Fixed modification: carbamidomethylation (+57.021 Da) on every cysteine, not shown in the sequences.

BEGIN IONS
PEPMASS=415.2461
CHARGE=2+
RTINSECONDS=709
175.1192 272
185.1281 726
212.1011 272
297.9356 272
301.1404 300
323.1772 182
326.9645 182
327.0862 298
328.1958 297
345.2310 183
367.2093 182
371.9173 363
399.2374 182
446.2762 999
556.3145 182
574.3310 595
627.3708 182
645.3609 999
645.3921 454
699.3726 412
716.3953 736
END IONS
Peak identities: y1 at 175.12 | y5 at 574.33 | y6 at 645.36 | y7 at 716.40 | b2 at 185.13 | y5-18 at 556.31 | y7-17 at 699.37
Ranked matches:
* LAAIGTQR 45%
* LAAQTVAR 35%
More than one peptide fits the precursor and some of the fragments.
Measured neutral mass: 828.478 Da

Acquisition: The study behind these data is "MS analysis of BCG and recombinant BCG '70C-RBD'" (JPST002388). The protease here was trypsin. The spectra were recorded on TripleTOF 5600.